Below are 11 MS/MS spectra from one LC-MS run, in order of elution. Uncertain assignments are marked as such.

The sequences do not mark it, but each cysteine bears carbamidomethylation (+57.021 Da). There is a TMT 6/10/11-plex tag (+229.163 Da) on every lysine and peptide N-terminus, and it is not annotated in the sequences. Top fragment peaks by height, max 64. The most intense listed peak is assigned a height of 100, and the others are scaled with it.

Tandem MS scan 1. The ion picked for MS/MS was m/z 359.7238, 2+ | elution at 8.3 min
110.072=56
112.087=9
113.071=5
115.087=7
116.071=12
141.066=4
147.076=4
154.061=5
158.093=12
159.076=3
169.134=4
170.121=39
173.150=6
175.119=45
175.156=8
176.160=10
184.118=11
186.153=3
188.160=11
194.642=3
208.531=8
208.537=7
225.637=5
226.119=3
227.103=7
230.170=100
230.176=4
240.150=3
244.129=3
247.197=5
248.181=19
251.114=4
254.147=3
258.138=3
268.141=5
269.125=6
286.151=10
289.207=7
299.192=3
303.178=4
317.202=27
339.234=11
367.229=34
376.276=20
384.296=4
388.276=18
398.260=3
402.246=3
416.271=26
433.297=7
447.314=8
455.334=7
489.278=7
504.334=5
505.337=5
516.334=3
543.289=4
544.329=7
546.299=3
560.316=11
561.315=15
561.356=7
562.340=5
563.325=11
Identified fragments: no assignments
Candidates, best first: unidentified

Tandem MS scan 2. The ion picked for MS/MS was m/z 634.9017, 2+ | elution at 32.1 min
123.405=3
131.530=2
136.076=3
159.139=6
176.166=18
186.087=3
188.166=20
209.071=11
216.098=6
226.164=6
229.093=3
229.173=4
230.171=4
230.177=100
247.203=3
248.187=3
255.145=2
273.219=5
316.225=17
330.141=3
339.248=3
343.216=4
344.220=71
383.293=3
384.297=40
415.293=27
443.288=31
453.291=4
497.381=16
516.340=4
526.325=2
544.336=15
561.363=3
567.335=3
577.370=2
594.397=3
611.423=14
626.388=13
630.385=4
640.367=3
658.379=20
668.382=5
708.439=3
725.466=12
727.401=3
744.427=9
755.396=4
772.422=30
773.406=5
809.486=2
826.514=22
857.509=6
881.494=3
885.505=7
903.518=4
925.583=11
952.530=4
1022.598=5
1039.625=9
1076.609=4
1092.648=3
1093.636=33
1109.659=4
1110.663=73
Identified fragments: no assignments
Candidates, best first: no confident match

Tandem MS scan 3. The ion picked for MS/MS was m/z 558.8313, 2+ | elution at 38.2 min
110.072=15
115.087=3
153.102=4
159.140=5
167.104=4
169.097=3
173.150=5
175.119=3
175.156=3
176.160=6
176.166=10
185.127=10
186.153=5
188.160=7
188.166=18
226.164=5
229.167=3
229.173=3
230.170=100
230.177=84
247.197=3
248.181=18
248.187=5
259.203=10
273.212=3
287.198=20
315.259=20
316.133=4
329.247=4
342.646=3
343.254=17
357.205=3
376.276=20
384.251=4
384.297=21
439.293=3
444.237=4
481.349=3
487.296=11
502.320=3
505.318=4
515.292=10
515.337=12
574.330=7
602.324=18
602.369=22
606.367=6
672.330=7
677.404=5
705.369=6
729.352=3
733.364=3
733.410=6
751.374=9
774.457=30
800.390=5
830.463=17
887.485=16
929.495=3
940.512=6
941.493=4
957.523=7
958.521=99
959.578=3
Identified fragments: no assignments
Candidates, best first: no confident match

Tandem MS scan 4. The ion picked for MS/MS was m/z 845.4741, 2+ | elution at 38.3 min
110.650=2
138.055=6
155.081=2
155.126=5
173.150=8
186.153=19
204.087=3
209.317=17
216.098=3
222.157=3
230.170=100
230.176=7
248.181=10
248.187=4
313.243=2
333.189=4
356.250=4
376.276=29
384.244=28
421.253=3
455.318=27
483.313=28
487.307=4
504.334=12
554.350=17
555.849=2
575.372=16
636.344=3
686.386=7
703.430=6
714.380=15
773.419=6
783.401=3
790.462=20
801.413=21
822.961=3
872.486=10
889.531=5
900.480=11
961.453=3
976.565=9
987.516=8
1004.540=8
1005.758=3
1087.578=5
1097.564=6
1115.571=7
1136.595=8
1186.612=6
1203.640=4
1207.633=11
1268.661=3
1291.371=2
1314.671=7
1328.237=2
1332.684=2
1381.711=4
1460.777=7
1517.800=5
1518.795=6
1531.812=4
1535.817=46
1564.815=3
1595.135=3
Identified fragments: no assignments
Candidates, best first: none found

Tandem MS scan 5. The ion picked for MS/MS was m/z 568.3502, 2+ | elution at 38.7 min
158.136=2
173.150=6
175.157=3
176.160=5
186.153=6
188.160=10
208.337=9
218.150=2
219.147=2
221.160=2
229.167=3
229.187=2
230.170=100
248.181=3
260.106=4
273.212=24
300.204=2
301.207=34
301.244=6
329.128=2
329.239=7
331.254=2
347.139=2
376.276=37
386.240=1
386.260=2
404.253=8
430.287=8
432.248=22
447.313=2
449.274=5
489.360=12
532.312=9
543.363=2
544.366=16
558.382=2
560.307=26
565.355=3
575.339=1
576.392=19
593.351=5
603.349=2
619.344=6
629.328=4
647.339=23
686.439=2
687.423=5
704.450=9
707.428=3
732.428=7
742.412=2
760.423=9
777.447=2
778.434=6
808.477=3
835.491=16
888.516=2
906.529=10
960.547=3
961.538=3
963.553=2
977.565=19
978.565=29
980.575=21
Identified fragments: no assignments
Candidates, best first: no peptide assigned

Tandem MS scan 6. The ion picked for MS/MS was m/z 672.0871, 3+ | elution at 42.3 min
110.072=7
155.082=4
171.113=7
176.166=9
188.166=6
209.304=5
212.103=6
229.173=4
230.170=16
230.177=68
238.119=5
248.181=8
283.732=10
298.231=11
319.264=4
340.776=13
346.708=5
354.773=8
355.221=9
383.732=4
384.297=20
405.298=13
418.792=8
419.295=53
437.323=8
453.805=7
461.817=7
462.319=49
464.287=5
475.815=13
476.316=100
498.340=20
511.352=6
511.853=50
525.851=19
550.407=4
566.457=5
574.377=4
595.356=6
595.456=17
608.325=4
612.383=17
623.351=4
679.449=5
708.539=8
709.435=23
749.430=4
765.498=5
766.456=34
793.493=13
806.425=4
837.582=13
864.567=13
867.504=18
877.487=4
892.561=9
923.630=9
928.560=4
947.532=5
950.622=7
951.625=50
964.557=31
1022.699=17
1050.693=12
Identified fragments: no assignments
Candidates, best first: not identified

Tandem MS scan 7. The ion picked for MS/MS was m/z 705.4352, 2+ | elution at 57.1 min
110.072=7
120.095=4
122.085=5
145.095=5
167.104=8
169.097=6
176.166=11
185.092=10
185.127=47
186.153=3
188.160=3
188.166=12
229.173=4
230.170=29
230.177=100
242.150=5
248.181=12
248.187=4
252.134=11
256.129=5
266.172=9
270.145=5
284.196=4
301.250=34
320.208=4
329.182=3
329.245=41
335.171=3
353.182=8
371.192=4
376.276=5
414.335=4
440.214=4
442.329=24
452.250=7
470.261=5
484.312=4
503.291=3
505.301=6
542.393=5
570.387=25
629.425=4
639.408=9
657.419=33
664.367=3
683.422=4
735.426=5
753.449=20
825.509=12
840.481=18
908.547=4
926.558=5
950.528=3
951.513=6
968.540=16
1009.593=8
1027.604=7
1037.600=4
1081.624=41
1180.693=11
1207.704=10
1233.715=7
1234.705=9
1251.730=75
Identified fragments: no assignments
Candidates, best first: none found

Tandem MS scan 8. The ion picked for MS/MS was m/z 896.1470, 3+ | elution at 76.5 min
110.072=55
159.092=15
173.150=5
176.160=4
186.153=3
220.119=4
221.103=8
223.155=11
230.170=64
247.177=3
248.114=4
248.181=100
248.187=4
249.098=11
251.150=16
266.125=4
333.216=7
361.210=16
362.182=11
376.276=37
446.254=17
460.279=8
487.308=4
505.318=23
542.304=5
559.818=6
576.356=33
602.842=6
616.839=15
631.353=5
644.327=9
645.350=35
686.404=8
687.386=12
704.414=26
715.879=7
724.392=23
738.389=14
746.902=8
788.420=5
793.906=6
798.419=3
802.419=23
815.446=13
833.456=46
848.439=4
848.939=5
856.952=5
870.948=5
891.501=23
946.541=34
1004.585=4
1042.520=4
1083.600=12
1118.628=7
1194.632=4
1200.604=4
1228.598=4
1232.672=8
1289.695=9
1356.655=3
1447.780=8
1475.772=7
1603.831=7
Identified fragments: no assignments
Candidates, best first: none found

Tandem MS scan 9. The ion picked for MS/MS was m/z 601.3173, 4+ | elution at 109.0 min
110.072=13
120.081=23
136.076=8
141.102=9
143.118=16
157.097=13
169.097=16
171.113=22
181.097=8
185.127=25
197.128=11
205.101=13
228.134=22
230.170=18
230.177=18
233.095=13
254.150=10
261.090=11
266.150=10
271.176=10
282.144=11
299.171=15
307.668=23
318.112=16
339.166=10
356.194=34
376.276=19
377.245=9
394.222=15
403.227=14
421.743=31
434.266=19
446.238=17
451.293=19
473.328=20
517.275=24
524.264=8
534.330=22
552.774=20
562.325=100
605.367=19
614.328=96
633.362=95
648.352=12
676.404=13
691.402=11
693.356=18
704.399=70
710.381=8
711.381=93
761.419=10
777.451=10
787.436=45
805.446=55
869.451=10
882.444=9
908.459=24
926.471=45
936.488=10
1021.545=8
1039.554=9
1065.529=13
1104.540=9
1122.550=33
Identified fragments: no assignments
Candidates, best first: unassigned

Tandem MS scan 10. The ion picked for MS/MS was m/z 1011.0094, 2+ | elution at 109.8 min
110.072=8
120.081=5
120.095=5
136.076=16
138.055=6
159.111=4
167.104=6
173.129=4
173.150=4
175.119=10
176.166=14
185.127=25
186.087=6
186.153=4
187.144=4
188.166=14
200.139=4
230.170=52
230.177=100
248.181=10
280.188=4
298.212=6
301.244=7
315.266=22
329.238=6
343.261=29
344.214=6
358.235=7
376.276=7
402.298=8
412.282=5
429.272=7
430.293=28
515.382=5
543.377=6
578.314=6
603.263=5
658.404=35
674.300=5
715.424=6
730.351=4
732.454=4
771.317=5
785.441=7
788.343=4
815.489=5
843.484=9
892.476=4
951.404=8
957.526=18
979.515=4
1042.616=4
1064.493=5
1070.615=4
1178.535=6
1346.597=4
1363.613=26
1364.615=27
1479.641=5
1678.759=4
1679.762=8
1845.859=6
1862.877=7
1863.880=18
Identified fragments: no assignments
Candidates, best first: no reliable match

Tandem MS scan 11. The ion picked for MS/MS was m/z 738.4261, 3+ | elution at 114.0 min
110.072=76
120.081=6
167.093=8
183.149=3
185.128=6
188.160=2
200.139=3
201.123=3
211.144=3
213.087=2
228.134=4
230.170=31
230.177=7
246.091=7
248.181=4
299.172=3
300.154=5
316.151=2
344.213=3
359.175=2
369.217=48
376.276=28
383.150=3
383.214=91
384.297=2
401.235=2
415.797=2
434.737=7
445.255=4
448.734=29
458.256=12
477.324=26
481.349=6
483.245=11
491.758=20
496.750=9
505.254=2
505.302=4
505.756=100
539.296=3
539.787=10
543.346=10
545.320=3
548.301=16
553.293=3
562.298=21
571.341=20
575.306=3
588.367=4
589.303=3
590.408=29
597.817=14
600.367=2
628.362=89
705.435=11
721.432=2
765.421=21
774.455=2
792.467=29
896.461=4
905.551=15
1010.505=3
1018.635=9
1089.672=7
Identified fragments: no assignments
Candidates, best first: not identified

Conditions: The sample derives from Homo sapiens. Sample conditions: run type: fraction series; material: cells; fraction: 6. Digested with trypsin. MS2 spectra: HCD, acquired on Q Exactive HF.